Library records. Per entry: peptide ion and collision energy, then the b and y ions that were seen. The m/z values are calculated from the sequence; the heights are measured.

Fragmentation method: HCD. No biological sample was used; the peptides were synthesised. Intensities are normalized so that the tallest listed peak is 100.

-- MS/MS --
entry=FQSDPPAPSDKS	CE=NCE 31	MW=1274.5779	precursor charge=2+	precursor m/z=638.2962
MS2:
106.0499; 3 = y1
234.1448; 14 = y2
276.1343; 21 = b2
349.1718; 9 = y3
363.1663; 3 = b3
436.2038; 7 = y4
478.1932; 8 = b4
533.2566; 83 = y5
575.2460; 54 = b5
604.2937; 9 = y6
672.2988; 5 = b6
701.3464; 100 = y7
743.3359; 27 = b7
798.3992; 32 = y8
927.4207; 4 = b9
1000.4582; 7 = y10
1042.4476; 7 = b10

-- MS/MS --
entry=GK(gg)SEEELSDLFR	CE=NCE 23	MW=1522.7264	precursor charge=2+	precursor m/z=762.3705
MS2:
175.1190; 13 = y1
300.1666; 49 = b2
322.1874; 12 = y2
387.1987; 16 = b3
435.2714; 14 = y3
516.2413; 11 = b4
550.2984; 12 = y4
637.3304; 33 = y5
645.2839; 15 = b5
733.8597; 43 = y11++
750.4145; 28 = y6
774.3264; 14 = b6
879.4570; 24 = y7
887.4105; 22 = b7
974.4425; 8 = b8
1008.4996; 23 = y8
1089.4695; 11 = b9
1137.5422; 27 = y9
1202.5536; 10 = b10
1224.5742; 100 = y10
1349.6219; 10 = b11

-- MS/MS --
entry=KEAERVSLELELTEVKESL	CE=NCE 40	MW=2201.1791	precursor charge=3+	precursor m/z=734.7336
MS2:
132.1019; 63 = y1
219.1339; 42 = y2
258.1448; 37 = b2
307.6665; 5 = b5++
329.1819; 11 = b3
348.1765; 11 = y3
400.7167; 11 = b7++
457.2587; 26 = b8++
476.2715; 84 = y4
521.7800; 84 = b9++
575.3399; 32 = y5
578.3220; 42 = b10++
614.3256; 21 = b5
642.8433; 53 = b11++
699.3854; 11 = b12++
704.3825; 11 = y6
713.3940; 11 = b6
749.9092; 5 = b13++
800.4261; 26 = b7
805.4302; 21 = y7
913.5101; 21 = b8
1042.5527; 100 = b9
1155.6368; 26 = b10
1284.6794; 42 = b11